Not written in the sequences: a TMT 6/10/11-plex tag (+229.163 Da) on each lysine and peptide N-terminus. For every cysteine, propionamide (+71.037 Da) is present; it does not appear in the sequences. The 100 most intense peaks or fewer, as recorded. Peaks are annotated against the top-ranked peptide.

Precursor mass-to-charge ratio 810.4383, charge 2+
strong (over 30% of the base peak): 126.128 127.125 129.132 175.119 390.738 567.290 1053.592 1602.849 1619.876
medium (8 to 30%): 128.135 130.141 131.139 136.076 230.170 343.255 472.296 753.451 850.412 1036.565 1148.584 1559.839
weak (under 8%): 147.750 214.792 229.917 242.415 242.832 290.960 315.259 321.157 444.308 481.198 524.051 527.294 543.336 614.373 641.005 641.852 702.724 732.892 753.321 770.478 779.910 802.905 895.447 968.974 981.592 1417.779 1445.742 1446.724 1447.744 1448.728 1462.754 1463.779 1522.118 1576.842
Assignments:
  126.128 tag reporter
  127.125 tag reporter
  128.135 tag reporter
  129.132 tag reporter
  130.141 tag reporter
  131.139 tag reporter
  136.076 immonium Y
  175.119 y1
  230.170 tag ion
  315.259 a1
  321.157 y2-NH3
  343.255 b1
  444.308 a2
  472.296 b2
  543.336 b3
  567.290 y5
  614.373 b4
  641.852 b11^2
  753.451 b5-NH3
  770.478 b5
  850.412 y8
  1036.565 b8-NH3
  1053.592 b8
  1148.584 y11
  1619.876 parent
Leading candidate: LEAARPADAGTYR
How sure: very high
PTMs: only the fixed ones; Chemical formula: C67[13C]4H115N20[15N]O22; Theoretical neutral mass: 1618.8630 Da; Precursor mass error: -0.6 ppm; Intensity explained: 64%; Bonds covered: 8 of 12; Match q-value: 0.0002; Protein match: Immunoglobulin superfamily member 8 (Igsf8, Q8R366); Taxon: Mus musculus; Residues the ladder does not order: P6-D8, A9-T11

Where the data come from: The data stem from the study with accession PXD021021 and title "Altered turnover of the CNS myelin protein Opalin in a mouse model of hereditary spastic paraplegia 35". This one is from Mus musculus. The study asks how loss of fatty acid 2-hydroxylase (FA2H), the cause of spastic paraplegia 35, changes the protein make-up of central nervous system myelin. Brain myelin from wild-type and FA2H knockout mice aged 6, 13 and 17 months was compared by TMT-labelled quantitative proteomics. Sample conditions: material: brain myelin; mixed conditions: wild type and FA2H knockout at 6, 13 and 17 months. Digested with trypsin. The instrument used was LTQ Orbitrap Velos. These are deconvoluted peaks, so an ion of higher charge, the precursor included, can appear at its 1+ m/z.